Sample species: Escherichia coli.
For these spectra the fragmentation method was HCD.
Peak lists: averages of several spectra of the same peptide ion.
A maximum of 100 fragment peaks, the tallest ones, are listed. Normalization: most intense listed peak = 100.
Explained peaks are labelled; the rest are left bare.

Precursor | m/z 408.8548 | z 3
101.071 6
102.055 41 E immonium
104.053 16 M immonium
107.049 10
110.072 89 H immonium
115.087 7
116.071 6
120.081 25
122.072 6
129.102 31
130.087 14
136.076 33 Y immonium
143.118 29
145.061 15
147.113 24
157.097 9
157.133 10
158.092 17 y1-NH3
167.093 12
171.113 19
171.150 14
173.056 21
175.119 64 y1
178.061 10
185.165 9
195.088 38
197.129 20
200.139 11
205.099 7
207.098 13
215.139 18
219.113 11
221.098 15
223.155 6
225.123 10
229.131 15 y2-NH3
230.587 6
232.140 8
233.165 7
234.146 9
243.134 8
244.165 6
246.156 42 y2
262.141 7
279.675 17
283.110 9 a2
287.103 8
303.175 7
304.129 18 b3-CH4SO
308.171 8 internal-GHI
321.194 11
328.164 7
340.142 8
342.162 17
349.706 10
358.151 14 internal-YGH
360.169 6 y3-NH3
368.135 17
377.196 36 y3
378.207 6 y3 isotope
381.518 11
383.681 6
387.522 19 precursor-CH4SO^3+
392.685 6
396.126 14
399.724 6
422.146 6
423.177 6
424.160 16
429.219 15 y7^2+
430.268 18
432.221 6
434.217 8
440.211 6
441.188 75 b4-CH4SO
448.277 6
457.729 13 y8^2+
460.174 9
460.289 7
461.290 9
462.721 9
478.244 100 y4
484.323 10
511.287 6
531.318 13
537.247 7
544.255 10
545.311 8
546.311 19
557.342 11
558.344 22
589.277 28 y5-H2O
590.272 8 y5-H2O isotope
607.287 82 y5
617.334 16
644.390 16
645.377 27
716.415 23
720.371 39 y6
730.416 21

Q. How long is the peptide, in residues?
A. It contains 10 residues.

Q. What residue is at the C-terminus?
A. Arginine [R].

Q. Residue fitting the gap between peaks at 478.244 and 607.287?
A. The gap is 129.043, which matches glutamate (E), residue mass 129.043.

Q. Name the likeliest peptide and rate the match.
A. M[Oxidation]YGHIETMAR (99%)

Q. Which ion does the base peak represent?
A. The ion at m/z 478.244 is y4, corresponding to the last 4 residues (TMAR), charge 1+.

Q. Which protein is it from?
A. NAD(P)H dehydrogenase (quinone) (wrbA, P0A8G6), residues 11 to 20.

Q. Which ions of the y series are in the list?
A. y1, y2, y3, y4, y5, y6, y7 and y8.